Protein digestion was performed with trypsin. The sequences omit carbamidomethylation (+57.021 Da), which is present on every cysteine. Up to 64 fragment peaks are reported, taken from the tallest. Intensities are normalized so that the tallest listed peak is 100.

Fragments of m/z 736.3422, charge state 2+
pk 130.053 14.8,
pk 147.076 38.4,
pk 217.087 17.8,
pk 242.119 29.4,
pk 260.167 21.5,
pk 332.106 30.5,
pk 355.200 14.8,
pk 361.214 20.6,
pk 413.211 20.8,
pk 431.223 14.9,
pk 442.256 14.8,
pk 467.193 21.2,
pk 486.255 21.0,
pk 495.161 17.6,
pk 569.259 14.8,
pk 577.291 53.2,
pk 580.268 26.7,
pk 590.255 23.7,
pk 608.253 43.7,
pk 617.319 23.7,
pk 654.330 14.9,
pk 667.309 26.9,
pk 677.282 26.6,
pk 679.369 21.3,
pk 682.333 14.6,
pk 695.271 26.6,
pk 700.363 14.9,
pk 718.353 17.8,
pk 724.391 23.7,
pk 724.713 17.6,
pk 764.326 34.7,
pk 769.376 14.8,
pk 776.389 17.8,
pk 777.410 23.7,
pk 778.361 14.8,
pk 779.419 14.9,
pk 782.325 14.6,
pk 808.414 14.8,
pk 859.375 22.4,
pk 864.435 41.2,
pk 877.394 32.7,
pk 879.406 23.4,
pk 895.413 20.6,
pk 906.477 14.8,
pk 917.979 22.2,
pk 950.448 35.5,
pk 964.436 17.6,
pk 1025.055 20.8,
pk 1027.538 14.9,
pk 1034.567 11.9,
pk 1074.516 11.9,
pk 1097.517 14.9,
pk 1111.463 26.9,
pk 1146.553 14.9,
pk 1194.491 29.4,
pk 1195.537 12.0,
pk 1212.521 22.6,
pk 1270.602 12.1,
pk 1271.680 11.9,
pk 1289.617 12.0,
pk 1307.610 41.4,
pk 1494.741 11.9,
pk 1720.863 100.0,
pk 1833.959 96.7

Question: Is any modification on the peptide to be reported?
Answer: The answer is no.

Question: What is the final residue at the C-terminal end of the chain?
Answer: Q, glutamine.

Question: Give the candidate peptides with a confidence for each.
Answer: SEDYLSSISETIQ
Estimated probability: 99%
Other contenders: none

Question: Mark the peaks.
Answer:
- 577.291: y5
- 608.253: b5
- 1307.610: b12-18
- 864.435: y8
- 147.076: y1
- 877.394: b8-18
- 332.106: b3
- 1111.463: b10
- 580.268: a5
- 677.282: b6-18
- 590.255: b5-18
- 777.410: y7
- 1212.521: b11
- 361.214: y3
- 895.413: b8
- 964.436: b9-18
- 782.325: b7

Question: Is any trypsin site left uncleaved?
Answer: Count: 0.